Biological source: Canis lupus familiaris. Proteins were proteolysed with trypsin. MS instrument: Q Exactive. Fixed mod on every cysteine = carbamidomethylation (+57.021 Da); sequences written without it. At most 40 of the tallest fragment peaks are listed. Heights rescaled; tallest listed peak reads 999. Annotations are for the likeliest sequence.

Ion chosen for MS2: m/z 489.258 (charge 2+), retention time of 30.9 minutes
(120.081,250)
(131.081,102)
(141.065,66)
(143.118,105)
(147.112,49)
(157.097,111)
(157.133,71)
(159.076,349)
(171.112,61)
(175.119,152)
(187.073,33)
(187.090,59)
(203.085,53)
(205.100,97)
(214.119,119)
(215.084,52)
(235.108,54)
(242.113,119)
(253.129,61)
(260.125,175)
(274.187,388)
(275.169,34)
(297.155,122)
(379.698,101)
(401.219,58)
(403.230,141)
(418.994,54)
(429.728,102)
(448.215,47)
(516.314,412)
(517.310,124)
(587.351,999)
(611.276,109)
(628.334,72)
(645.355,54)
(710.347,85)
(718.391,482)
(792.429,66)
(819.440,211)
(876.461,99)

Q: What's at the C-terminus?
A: R (arginine).

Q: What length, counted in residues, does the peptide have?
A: Residues: 9.

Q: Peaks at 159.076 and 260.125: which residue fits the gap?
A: Observed 101.049, residue mass 101.048, matched to threonine (T).

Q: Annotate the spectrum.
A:
ion	m/z
y1 +R	175.119
y2 +V	274.187
y3 +E	403.230
y4 +L	516.314
y5 +A	587.351
y6 +M	718.391
y7 +T	819.440
y8 +G	876.461
b2 +TG	159.076
b3 +T	260.125
y7-18^2	401.219
y8-18^2	429.728
b2-18	141.065
b3-18	242.113
a2	131.081
internal MA	203.085

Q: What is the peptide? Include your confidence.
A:
- TGTMALEVR, probability 0.99

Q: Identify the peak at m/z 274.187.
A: For m/z 274.187, the assignment is y2: the last 2 residues (VR), charge 1+.

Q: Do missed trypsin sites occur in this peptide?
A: Zero.